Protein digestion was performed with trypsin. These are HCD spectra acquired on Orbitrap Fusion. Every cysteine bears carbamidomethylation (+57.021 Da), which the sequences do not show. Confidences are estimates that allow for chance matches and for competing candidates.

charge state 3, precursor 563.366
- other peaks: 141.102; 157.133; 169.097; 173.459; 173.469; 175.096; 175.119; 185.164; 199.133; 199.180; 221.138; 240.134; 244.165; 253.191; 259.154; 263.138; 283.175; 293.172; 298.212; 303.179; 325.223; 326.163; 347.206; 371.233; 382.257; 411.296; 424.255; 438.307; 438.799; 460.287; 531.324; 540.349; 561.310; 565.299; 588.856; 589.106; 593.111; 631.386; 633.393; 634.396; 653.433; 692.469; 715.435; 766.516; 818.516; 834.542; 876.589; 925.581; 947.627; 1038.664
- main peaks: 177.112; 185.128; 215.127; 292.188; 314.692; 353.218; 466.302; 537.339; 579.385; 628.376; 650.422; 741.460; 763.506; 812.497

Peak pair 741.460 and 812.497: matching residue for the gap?
The gap equals 71.037 and corresponds to alanine (A), which has a residue mass of 71.037.

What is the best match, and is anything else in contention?
IAIPAALLLAIPASVVR
ID confidence: confident, 99%
Runners-up: nothing close

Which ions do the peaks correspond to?
628.376 y6, 650.422 b7, 314.692 y6++, 763.506 b8, 812.497 y8, 185.128 b2, 537.339 b6, 741.460 y7, 353.218 AIPA internal, 466.302 b5, 579.385 PAALLL internal, 157.133 a2, 460.287 y4, 298.212 b3, 925.581 y9, 240.134 PAA internal, 531.324 y5, 876.589 b9, 175.119 y1, 169.097 PA internal, 1038.664 y10, 141.102 PA-CO internal, 371.233 y7++, 411.296 ALLL internal, 947.627 b10, 438.307 a5

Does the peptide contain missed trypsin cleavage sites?
None present.

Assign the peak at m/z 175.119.
For m/z 175.119, the assignment is y1: the last residue (R), charge 1+.

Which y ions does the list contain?
y1, y4, y5, y6, y7, y8, y9 and y10.